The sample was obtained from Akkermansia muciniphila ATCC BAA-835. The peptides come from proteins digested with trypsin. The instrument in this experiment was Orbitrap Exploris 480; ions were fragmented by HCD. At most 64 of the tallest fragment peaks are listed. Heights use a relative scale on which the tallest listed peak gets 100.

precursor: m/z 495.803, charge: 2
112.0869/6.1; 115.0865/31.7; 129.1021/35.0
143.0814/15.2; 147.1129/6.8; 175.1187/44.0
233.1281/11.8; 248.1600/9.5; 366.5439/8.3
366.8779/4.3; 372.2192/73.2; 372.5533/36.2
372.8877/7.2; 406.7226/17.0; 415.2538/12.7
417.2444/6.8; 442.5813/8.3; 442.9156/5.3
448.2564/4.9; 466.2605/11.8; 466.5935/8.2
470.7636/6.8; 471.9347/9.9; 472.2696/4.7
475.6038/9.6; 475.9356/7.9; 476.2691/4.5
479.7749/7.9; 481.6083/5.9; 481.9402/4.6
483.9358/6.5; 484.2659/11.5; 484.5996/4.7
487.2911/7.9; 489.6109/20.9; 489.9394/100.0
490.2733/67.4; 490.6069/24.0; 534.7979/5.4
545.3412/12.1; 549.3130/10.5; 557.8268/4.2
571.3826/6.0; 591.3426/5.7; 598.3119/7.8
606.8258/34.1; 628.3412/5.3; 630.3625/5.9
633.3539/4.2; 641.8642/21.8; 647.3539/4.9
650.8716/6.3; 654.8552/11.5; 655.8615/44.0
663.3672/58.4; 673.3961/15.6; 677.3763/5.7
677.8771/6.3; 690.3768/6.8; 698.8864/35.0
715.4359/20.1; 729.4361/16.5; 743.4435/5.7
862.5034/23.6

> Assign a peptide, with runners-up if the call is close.
KFGSPLITK - secure

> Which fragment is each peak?
129.1021 is y(1)-18, 147.1129 is y(1), 248.1600 is y(2), 487.2911 is precursor-17^2, 571.3826 is y(5), 630.3625 is b(6), 715.4359 is y(7), 743.4435 is b(7), 862.5034 is y(8)

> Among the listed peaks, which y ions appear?
y1, y2, y5, y7 and y8.

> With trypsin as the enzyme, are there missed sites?
Yes, 1; the enzyme did not cut after K1.